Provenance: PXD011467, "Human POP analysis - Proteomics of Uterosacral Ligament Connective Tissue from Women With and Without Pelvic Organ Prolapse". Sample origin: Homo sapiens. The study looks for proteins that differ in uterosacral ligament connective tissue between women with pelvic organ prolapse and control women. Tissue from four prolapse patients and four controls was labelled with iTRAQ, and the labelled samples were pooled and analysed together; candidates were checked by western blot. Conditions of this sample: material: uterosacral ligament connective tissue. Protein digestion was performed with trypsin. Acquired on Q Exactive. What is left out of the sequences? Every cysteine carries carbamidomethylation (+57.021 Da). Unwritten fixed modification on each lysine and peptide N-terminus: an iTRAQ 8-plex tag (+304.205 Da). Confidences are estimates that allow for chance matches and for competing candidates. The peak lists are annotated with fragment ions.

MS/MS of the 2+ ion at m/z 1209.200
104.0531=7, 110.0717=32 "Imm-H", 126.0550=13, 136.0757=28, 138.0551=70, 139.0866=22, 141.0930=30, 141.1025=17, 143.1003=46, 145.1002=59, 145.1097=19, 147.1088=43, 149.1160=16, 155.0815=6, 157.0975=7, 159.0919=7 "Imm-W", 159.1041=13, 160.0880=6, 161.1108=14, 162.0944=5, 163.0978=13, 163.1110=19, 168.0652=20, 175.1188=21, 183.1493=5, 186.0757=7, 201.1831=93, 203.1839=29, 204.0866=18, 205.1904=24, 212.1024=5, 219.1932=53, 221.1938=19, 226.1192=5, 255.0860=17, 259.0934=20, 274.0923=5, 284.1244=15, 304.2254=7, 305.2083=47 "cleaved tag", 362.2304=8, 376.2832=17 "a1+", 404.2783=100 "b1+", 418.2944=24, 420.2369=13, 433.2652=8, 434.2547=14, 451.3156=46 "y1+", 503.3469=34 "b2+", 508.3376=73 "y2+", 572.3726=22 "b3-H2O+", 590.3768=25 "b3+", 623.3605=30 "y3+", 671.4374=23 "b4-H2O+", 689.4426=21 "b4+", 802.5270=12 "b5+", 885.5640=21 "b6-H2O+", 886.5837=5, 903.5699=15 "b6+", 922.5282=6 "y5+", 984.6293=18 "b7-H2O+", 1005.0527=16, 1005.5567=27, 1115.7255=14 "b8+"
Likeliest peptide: VVSVLTVLHQDWLN[Deamidated]GK (99%)
PTMs: deamidation on N14
Molecular formula: C97[13C]14H181N27[15N]2O30
Matched intensity: 38%
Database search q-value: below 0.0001
Residues the ladder does not order: V7-L8, H9-D11, W12-L13